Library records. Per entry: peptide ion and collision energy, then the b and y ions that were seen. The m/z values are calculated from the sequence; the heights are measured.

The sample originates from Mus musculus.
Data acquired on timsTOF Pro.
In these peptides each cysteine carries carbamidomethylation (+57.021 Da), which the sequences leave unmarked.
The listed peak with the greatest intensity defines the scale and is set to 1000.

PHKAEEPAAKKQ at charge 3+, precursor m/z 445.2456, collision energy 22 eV
- (321.700 884) y6++
- (346.672 584) b6++
- (363.214 353) b3
- (395.198 237) b7++
- (403.266 406) y3
- (430.717 440) b8++
- (434.251 280) b4
- (466.235 227) b9++
- (474.303 329) y4
- (486.261 280) y9++
- (545.341 1000) y5
- (550.309 875) y10++
- (563.294 618) b5
- (594.330 261) b11++
- (618.838 647) y11++
- (642.393 401) y6
- (692.336 894) b6
- (771.436 271) y7
- (900.479 106) y8
- (931.463 203) b9
- (971.516 48) y9
- (1099.611 126) y10

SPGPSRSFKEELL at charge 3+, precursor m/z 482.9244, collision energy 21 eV
- (511.287 373) y8++
- (537.272 454) b10++
- (554.803 368) y9++
- (601.794 303) b11++
- (603.330 465) y10++
- (631.841 1000) y11++
- (658.336 357) b12++
- (680.367 373) y12++
- (816.400 303) b8

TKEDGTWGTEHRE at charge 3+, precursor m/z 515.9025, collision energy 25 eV
- (409.688 430) b7++
- (441.220 623) y3
- (457.709 96) y7++
- (474.219 228) b4
- (536.744 211) y9++
- (594.257 605) y10++
- (632.289 1000) b6
- (658.779 860) y11++
- (671.311 175) y5
- (699.823 404) b12++
- (728.332 368) y6
- (875.389 631) b8
- (914.411 290) y7

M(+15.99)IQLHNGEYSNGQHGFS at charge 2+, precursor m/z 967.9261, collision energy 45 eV
- (389.185 1000) b3
- (447.199 594) y4
- (502.269 203) b4
- (575.257 430) y5
- (632.279 375) y6
- (639.328 586) b5
- (746.322 359) y7
- (753.371 859) b6
- (810.393 227) b7
- (833.354 805) y8
- (939.435 164) b8
- (996.417 484) y9
- (1102.499 148) b9

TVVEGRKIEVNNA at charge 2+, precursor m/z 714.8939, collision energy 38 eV
- (318.141 1000) y3
- (770.452 750) b7
- (883.536 574) b8
- (943.532 544) y8
- (1000.553 824) y9
- (1012.579 279) b9

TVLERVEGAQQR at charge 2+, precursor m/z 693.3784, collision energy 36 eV
- (314.207 936) b3
- (443.250 409) b4
- (559.295 495) y5
- (599.351 495) b5
- (688.337 893) y6
- (698.420 1000) b6
- (787.406 839) y7
- (827.462 301) b7
- (955.521 237) b9